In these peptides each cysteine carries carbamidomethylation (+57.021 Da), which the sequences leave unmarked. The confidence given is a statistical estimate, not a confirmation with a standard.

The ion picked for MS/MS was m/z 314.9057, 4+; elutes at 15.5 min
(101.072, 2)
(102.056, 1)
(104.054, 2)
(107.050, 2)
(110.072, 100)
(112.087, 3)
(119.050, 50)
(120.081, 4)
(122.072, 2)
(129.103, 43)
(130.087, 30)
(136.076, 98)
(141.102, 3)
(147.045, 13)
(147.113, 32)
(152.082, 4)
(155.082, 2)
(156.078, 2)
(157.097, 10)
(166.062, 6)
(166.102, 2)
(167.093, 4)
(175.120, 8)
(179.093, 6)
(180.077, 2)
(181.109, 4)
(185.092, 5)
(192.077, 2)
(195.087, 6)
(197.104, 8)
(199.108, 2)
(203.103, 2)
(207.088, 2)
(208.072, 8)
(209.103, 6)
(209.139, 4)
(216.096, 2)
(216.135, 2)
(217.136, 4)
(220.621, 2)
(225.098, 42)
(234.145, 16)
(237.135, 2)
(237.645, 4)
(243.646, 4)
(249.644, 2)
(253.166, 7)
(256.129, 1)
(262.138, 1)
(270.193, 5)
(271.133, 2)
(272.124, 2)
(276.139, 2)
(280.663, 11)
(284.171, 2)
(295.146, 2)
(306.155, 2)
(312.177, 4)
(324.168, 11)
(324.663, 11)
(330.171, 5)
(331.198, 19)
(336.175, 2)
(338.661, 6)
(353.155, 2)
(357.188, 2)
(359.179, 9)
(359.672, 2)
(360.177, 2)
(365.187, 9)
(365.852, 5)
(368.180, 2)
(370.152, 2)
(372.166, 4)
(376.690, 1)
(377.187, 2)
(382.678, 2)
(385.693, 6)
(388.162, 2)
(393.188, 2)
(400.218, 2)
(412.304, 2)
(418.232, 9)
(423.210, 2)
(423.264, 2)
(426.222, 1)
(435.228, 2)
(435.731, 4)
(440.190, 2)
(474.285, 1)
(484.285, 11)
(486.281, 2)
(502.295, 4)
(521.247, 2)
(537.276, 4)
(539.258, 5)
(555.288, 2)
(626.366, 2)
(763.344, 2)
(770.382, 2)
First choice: YSHVSQHSPSK, 0.99
Modifications: none
Elemental formula: C54H81N17O18
Calculated monoisotopic mass: 1255.5945 Da
Intensity explained: 62%
Bond coverage: 9 of 10
Species: Homo sapiens
Order not fixed by the main ion series: S5-Q6
Labelled peaks:
101.072  Imm-Q
110.072  Imm-H
129.103  y1-H2O
130.087  y1-NH3
136.076  Imm-Y
147.113  y1
157.097  y3-H2O^2
166.102  y3^2
185.092  internal-SP
197.104  internal-SH-CO
207.088  internal-SH-H2O
209.139  internal-HV-CO
216.096  internal-SQ
216.135  y2-H2O
225.098  internal-SH
234.145  y2
237.135  internal-HV
272.124  internal-SPS
306.155  internal-SHV-H2O
324.168  internal-SHV
331.198  y3
336.175  y9^3
353.155  internal-SQH
365.187  y10^3
370.152  b3-H2O
376.690  y7-H2O^2
385.693  y7^2
388.162  b3
400.218  y4-H2O
418.232  y4
426.222  y8-H2O^2
435.228  y8^2
440.190  internal-SQHS
537.276  y5-H2O
555.288  y5
770.382  y7

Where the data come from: The sample was obtained from Homo sapiens. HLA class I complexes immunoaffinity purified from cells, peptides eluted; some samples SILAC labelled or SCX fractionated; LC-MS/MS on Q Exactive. Recorded for this sample: material: cells; extract: HLA class I bound peptides (immunoprecipitation); fraction: SCX fraction 3. These are HCD spectra.